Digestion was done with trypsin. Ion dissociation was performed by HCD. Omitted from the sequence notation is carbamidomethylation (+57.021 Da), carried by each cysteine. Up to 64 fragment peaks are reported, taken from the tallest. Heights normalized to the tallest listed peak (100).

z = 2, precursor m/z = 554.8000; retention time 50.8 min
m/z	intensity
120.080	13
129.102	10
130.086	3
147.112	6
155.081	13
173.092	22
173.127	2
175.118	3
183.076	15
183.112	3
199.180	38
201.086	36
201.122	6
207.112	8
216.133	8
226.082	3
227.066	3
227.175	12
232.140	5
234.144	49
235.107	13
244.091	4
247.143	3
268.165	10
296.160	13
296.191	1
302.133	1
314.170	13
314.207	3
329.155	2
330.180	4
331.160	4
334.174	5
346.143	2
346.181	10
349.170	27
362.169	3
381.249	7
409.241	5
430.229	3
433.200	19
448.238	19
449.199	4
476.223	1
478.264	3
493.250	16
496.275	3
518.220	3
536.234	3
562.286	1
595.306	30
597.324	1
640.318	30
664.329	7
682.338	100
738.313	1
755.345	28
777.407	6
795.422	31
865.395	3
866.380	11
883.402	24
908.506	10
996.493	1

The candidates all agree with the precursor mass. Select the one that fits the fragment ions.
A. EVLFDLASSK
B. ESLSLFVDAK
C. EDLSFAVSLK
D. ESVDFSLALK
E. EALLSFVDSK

E, peptide EALLSFVDSK.

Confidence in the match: good
Labelled peaks:
682.34	y6
234.14	y2
199.18	LL-CO internal
201.09	b2
795.42	y7
595.31	y5
349.17	y3
173.09	a2
448.24	y4
183.08	b2-H2O
296.16	b3-H2O
120.08	Imm-F
314.17	b3
235.11	SF internal
227.18	LL internal
129.10	y1-H2O
908.51	y8
216.13	y2-H2O
207.11	SF-CO internal
664.33	y6-H2O
147.11	y1
201.12	LS internal
777.41	y7-H2O
334.17	SFV internal
409.24	b4-H2O
331.16	y3-H2O
449.20	SFVD internal
496.28	b5-H2O
362.17	FVD internal
430.23	y4-H2O
130.09	y1-NH3
314.21	LLS internal
247.14	FV internal
183.11	LS-H2O internal
173.13	LS-CO internal
302.13	VDS internal